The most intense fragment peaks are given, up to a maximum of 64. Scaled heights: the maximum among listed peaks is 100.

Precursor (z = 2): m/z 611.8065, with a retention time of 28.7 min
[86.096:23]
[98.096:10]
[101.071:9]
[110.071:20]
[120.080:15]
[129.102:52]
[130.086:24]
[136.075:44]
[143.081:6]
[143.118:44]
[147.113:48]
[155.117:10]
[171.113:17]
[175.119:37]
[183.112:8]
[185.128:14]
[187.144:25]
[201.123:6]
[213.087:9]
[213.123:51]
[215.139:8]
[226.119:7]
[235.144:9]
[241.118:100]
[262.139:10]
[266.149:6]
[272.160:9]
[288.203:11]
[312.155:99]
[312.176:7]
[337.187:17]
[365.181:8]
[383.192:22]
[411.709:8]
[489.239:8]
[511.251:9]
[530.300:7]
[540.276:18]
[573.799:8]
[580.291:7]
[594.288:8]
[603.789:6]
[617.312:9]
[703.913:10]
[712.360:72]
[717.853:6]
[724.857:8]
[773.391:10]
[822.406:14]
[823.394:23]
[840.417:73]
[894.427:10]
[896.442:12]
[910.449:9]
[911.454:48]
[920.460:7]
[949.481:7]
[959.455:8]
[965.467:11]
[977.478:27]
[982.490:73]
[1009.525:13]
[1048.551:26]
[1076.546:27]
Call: [Delta:H(2)C(2)]-VDAAQTATYTR
Estimated confidence: probable
Calculated mass: 1221.5990 Da
Mass error: -0.4 ppm
Bond coverage: 6 of 10
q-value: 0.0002
Neutral mass: 1221.598 Da
Explained peaks:
[86.096:23] = ?
[98.096:10] = a1
[101.071:9] = Imm-Q
[110.071:20] = ?
[120.080:15] = ?
[129.102:52] = ?
[130.086:24] = ?
[136.075:44] = Imm-Y
[143.081:6] = AA internal
[143.118:44] = ?
[147.113:48] = ?
[155.117:10] = ?
[171.113:17] = ?
[175.119:37] = y1
[183.112:8] = ?
[185.128:14] = ?
[187.144:25] = ?
[201.123:6] = ?
[213.087:9] = ?
[213.123:51] = a2
[215.139:8] = ?
[226.119:7] = ?
[235.144:9] = ?
[241.118:100] = b2
[262.139:10] = ?
[266.149:6] = ?
[272.160:9] = ?
[288.203:11] = ?
[312.155:99] = b3
[312.176:7] = ?
[337.187:17] = ?
[365.181:8] = b4-H2O
[383.192:22] = b4
[411.709:8] = y7-H2O++
[489.239:8] = ?
[511.251:9] = b5
[530.300:7] = ?
[540.276:18] = y4
[573.799:8] = ?
[580.291:7] = ?
[594.288:8] = b6-H2O
[603.789:6] = ?
[617.312:9] = ?
[703.913:10] = ?
[712.360:72] = y6
[717.853:6] = ?
[724.857:8] = ?
[773.391:10] = ?
[822.406:14] = y7-H2O
[823.394:23] = y7-NH3
[840.417:73] = y7
[894.427:10] = y8-NH3
[896.442:12] = ?
[910.449:9] = ?
[911.454:48] = y8
[920.460:7] = ?
[949.481:7] = ?
[959.455:8] = ?
[965.467:11] = y9-NH3
[977.478:27] = ?
[982.490:73] = y9
[1009.525:13] = ?
[1048.551:26] = ?
[1076.546:27] = ?

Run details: The material is from Prevotella intermedia ATCC 25611 = DSM 20706. Sample conditions: strain: ATCC 25611; medium: brain-heart infusion and tryptic soy broth with hemin, vitamin K and cysteine; time: 24 h growth. Enzyme used for proteolysis: trypsin. The experiment used Orbitrap Fusion Lumos as its mass spectrometer.